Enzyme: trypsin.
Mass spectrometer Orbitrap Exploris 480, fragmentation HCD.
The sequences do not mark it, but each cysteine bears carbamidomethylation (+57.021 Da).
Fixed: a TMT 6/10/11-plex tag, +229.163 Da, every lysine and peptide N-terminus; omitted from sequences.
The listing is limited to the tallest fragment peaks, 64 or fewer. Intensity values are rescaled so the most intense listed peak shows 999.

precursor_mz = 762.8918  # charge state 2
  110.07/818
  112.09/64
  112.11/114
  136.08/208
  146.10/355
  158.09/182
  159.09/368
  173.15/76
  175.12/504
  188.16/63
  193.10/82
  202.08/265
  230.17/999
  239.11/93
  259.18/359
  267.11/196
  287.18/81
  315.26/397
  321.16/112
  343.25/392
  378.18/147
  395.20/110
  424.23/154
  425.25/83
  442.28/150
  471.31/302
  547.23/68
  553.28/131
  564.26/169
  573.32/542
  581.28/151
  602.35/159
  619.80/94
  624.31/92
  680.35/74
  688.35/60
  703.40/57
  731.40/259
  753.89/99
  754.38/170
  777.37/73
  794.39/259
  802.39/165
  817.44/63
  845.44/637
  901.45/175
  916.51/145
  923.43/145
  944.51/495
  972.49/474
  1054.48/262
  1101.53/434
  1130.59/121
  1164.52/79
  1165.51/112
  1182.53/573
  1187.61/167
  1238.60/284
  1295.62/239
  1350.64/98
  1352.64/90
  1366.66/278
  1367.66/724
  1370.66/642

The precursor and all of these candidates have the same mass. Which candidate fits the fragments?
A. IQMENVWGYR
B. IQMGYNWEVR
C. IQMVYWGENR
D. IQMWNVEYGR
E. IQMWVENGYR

The answer is A. Counting the matched b and y ions gives 16 for A, 7 for B, 7 for C, 9 for D and 10 for E.

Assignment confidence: very high, 99%
Fragment matches:
m/z 175.12: y_1
m/z 395.20: y_3
m/z 581.28: y_4
m/z 680.35: y_5
m/z 794.39: y_6
m/z 923.43: y_7
m/z 1054.48: y_8
m/z 1182.53: y_9
m/z 343.25: b_1
m/z 471.31: b_2
m/z 602.35: b_3
m/z 731.40: b_4
m/z 845.44: b_5
m/z 944.51: b_6
m/z 1130.59: b_7
m/z 1187.61: b_8
m/z 158.09: y_1-NH3
m/z 321.16: y_2-NH3
m/z 378.18: y_3-NH3
m/z 564.26: y_4-NH3
m/z 777.37: y_6-NH3
m/z 1164.52: y_9-H2O
m/z 1165.51: y_9-NH3
m/z 315.26: a_1
m/z 703.40: a_4
m/z 817.44: a_5
m/z 916.51: a_6
m/z 753.89: precursor-H2O++
m/z 754.38: precursor-NH3++
m/z 112.09: immonium R-NH3
m/z 136.08: immonium Y
m/z 159.09: immonium W
m/z 230.17: intact tag